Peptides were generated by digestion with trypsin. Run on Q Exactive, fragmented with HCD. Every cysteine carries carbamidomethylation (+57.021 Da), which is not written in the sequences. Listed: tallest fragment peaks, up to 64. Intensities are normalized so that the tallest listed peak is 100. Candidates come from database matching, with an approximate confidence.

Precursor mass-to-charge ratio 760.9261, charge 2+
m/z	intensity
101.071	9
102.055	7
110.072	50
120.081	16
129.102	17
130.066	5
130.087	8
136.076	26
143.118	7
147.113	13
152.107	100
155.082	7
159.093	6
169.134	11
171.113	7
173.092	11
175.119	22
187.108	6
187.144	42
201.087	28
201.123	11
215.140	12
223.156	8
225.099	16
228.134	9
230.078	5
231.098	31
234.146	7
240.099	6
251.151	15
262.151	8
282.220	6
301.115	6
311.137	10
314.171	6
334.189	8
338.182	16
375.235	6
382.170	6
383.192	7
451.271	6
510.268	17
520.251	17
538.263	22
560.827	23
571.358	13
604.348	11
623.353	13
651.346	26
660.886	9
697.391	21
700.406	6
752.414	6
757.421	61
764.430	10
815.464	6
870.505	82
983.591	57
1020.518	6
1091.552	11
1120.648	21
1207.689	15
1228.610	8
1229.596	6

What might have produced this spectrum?
AELSHLLGEK(cr)LSR (99%)

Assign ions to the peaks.
immonium E 102.055 | immonium H 110.072 | int LG-CO 143.118 | int LG 171.113 | a2 173.092 | y1 175.119 | b2 201.087 | int LS 201.123 | int HL-CO 223.156 | int SH 225.099 | int HL 251.151 | y2 262.151 | b3 314.171 | int LSH 338.182 | y3 375.235 | b4-H2O 383.192 | a5 510.268 | b5-H2O 520.251 | b5 538.263 | y9²⁺ 560.827 | y4 571.358 | y10²⁺ 604.348 | a6 623.353 | b6 651.346 | y11²⁺ 660.886 | y5 700.406 | precursor-NH3²⁺ 752.414 | y6 757.421 | b7 764.430 | y7 870.505 | y8 983.591 | y9 1120.648 | y10 1207.689